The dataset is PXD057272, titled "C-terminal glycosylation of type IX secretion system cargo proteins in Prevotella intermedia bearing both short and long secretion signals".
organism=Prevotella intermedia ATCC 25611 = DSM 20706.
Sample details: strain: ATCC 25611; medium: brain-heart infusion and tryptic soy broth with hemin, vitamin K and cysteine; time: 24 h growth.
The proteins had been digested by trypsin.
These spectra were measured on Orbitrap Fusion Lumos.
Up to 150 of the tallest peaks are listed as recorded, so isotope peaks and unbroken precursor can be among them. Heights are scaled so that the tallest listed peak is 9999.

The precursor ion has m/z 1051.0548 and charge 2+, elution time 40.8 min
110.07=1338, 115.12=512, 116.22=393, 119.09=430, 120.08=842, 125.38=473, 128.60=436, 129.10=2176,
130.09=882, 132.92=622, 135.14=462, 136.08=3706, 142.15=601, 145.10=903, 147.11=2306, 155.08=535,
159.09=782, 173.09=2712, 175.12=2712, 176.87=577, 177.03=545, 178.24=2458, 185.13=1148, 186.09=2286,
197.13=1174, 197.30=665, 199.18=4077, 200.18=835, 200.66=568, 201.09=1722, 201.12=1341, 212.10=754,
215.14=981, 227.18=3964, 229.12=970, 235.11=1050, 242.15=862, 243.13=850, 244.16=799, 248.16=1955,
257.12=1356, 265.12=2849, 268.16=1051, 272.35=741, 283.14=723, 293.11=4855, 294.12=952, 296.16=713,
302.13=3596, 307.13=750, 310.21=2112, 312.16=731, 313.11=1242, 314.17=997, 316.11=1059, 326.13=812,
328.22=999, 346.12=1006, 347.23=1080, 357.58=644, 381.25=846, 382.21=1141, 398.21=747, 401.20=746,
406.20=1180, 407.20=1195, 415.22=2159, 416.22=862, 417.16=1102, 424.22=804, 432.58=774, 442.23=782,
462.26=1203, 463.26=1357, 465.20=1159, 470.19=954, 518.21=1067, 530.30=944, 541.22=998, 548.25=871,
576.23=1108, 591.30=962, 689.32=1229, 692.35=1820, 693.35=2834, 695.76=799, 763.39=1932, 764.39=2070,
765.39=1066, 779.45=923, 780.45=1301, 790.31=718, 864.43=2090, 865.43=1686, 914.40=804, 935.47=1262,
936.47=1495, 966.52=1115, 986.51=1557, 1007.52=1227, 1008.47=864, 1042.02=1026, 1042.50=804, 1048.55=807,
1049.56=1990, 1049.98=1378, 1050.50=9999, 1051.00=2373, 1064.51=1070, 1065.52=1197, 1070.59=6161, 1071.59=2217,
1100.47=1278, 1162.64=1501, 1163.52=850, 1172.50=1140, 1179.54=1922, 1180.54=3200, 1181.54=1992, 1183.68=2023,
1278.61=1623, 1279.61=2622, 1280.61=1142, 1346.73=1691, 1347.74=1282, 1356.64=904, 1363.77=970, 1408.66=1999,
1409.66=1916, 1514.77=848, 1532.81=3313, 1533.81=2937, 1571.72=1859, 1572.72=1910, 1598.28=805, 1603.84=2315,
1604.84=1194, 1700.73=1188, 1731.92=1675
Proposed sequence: GQALGAAWYLPEERPITTK
Probability: 0.99
Runners-up: n/a
Molecular formula: C96H149N25O28
Share of listed intensity explained: 20%
Source protein: ATP-dependent zinc metalloprotease FtsH (ftsH, A0A2G9IGA4)
Protein positions: 482-500
Precursor neutral mass: 2100.095 Da
Order taken from the database: G1-Q2, G5-A6, P11-T17
Annotation:
mz,ion
1070.59,y9
136.08,immonium Y
1532.81,y12
1533.81,y12 iso1
1603.84,y13
147.11,y1
186.09,b2
1071.59,y9 iso1
129.10,y1-H2O
1183.68,y10
248.16,y2
1346.73,y11
1731.92,y15
257.12,b3
1347.74,y11 iso1
1604.84,y13 iso1
130.09,y1-NH3
242.15,int(ALG)
159.09,immonium W
Probable second peptide in the scan: ILTAEYEVDEATATEDVTK (2+), giving b2 227.18, b3 328.22, y3 347.23, y4 462.26, y5 591.30, y6 692.35, y7 763.39, y8 864.43, y9 935.47, y10 1064.51, y11 1179.54, y12 1278.61